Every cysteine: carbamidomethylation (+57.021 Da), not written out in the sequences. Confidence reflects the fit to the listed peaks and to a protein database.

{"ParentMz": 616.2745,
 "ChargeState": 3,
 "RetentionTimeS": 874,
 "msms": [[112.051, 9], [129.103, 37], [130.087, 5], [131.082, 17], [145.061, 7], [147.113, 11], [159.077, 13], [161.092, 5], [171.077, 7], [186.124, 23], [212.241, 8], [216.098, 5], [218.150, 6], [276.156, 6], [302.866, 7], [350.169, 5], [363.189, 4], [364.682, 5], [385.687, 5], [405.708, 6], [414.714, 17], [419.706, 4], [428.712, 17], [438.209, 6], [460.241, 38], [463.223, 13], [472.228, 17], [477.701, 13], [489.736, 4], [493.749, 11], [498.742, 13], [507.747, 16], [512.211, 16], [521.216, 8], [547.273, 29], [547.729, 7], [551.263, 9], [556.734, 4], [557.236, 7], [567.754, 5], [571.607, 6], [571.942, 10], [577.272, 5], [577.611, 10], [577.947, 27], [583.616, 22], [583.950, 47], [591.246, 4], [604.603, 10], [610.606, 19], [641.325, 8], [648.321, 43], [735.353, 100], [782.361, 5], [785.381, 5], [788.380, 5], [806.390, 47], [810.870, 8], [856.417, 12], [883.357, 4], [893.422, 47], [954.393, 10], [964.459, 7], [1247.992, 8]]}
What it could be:
* KGS(ph)KEESGASASTSPSEK | 75%
* KGSKEES(ph)GASASTSPSEK | 20%
Same sequence; the site is what is uncertain.
Protein: OTU domain-containing protein 7A (OTUD7A, Q8TE49); Taxon: Homo sapiens; Observed mass: 1845.802 Da
Fragment ions, taking the likeliest candidate: [(129.10, "y1-H2O"), (130.09, "y1-NH3"), (131.08, "AS-CO internal"), (145.06, "SG internal"), (147.11, "y1"), (159.08, "AS internal"), (186.12, "b2"), (216.10, "SGA internal"), (276.16, "y2"), (363.19, "y3"), (364.68, "b7-H3PO4^2"), (428.71, "b9-H3PO4^2"), (438.21, "y9-H2O^2"), (460.24, "y4"), (472.23, "b10-H3PO4^2"), (477.70, "b9^2"), (507.75, "b11-H3PO4^2"), (512.21, "b10-H2O^2"), (521.22, "b10^2"), (547.27, "y5"), (547.73, "b11-H2O^2"), (551.26, "b12-H3PO4^2"), (556.73, "b11^2"), (583.62, "prec-H3PO4^3"), (591.25, "b12-H2O^2"), (641.33, "b6-H3PO4"), (648.32, "y6"), (735.35, "y7"), (782.36, "y16-H3PO4^2"), (785.38, "b8-H3PO4"), (788.38, "y8-H2O"), (806.39, "y8"), (810.87, "y17-H3PO4^2"), (856.42, "b9-H3PO4"), (883.36, "b8"), (893.42, "y9"), (954.39, "b9"), (964.46, "y10")]

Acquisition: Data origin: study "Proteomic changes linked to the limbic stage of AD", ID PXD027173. The biological source of the sample is Homo sapiens. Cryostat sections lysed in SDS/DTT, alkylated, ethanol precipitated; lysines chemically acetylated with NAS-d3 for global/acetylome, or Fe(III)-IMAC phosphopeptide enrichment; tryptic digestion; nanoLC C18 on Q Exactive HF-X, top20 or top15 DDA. The sample: material: brain tissue, entorhinal cortex; clinical group: Alzheimer's disease (Braak stage III-IV); extract: Fe(III)-IMAC phosphopeptide enrichment. Proteolysis: trypsin. MS/MS fragmentation: HCD.